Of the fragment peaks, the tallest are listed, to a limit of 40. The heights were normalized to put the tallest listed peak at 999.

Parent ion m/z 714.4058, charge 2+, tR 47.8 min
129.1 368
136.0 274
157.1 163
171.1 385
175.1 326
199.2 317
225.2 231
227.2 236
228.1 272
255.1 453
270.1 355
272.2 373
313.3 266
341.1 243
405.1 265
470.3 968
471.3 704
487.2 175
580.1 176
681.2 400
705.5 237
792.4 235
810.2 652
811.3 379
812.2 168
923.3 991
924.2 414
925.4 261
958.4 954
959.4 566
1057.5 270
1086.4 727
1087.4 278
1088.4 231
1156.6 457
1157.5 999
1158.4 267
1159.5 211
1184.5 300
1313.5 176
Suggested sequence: IIMELRSDVVPR [0.99]
Modifications: none | Chemical formula: C62H110N18O18S | Intensity explained: 36% | Measured neutral mass: 1426.797 Da | Order not fixed by the main ion series: M3-E4, L5-D8
Assignments: 175.1 (y1), 272.2 (y2), 470.3 (y4), 227.2 (b2), 487.2 (b4), 958.4 (b8), 1057.5 (b9), 1156.6 (b10), 157.1 (y1-H2O), 255.1 (y2-NH3), 341.1 (b3-NH3), 199.2 (a2), 705.5 (precursor-H2O++), 959.4 (b8 M+1)

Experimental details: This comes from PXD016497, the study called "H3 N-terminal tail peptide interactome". Material from Xenopus laevis was analysed. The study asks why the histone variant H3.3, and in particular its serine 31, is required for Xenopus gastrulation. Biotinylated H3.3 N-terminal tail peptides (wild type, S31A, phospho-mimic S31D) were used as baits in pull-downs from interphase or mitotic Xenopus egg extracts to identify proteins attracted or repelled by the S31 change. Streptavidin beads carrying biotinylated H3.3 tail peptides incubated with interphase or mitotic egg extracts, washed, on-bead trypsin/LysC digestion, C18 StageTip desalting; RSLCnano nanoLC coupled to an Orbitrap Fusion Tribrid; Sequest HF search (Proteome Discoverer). Sample conditions: material: egg extract; extract: biotinylated H3.3 N-terminal tail peptide pull-down, streptavidin beads. Cleaved with trypsin. Fragmentation | HCD. MS2 resolution: low (0.5 m/z tolerance).